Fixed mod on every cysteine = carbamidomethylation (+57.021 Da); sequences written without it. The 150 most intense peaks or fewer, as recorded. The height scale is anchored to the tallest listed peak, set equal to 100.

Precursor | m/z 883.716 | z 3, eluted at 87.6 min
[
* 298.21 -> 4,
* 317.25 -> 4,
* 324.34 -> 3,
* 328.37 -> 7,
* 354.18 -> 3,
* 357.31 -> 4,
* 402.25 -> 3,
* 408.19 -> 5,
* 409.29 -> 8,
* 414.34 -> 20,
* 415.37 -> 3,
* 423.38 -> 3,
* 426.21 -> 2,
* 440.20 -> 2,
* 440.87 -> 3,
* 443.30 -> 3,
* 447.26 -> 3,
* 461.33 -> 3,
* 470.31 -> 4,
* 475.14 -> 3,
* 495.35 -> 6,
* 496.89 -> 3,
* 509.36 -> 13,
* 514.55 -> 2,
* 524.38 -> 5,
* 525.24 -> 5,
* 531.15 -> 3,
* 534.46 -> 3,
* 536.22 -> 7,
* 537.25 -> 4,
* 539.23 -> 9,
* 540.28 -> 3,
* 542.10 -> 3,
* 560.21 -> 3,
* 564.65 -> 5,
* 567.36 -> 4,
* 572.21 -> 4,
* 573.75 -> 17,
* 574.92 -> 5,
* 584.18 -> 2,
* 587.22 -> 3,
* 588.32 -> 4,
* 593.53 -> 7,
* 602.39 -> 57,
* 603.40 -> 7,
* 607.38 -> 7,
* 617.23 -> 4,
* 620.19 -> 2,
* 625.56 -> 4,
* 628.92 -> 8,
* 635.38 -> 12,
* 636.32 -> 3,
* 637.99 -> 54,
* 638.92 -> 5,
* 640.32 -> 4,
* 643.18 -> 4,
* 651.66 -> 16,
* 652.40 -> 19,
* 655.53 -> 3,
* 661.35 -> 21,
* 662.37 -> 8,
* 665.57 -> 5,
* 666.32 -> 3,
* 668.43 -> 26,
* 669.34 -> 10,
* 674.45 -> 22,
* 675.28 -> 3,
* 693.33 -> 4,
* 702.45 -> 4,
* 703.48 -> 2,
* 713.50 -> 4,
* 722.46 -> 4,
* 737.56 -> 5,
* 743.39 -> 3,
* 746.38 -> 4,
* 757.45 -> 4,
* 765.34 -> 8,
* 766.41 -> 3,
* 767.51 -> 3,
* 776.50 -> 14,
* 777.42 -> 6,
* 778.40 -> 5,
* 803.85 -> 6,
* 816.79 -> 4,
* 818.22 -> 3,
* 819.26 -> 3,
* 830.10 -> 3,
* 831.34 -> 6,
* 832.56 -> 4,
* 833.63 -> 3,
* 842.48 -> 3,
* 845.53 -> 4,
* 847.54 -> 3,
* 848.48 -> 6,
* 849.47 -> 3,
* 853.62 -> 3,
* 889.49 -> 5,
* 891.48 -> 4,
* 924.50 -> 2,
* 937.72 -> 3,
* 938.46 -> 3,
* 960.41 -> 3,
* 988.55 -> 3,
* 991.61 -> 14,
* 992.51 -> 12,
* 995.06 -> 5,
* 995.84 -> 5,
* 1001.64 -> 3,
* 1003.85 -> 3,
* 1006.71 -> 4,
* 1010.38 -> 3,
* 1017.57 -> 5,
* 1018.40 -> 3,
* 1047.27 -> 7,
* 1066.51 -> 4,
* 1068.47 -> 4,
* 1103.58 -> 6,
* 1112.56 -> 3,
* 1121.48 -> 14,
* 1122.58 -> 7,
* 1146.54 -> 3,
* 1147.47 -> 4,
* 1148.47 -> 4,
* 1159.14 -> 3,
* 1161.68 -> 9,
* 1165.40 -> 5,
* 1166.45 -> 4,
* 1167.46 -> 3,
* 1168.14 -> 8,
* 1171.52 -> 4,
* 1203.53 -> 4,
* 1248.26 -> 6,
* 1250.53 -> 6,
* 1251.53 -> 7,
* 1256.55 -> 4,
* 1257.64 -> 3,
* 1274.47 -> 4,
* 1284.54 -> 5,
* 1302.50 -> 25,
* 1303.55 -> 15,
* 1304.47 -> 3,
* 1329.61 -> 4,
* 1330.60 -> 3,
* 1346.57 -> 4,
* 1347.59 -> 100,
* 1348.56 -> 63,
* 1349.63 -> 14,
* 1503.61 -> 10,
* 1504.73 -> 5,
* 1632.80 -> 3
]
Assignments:
  298.21 b2
  426.21 b3
  509.36 b8++
  539.23 b4
  540.28 b4 isotope
  573.75 b9++
  602.39 b10++
  628.92 y16+++
  651.66 b11++
  661.35 y5
  662.37 y5 isotope
  668.43 b5
  669.34 b5 isotope
  674.45 y11++
  765.34 b6
  766.41 b6 isotope
  776.50 y6
  777.42 y6 isotope
  891.48 y7
  991.61 y17++
  1017.57 b8
  1018.40 b8 isotope
  1121.48 y9
  1122.58 y9 isotope
  1146.54 b9
  1161.68 b20++
  1203.53 b10
  1250.53 y10
  1302.50 b11
  1303.55 b11 isotope
  1347.59 y11
  1348.56 y11 isotope
  1503.61 y13
  1504.73 y13 isotope
  1632.80 y14
Likeliest peptide: HCQLEPDHEGVPEETDDFGEFR[Label:13C(6)], 99%
Modifications: a heavy SILAC label on R22; Chemical formula: C106[13C]6H159N31O42S; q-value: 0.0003; Protein match: Transportin-3 (TNPO3, Q9Y5L0); Measured neutral mass: 2648.126 Da

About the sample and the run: Source species: Homo sapiens. The sample: strain: RPE-1; material: cell lysate; extract: GFP nanotrap immunoprecipitation; silac channels: GFP (light), GFP-SNX3 (medium), GFP-SNX12 (heavy). Enzyme: trypsin. Instrument = LTQ Orbitrap Velos; fragmentation = CID. Fragment m/z values are accurate only to about 0.5.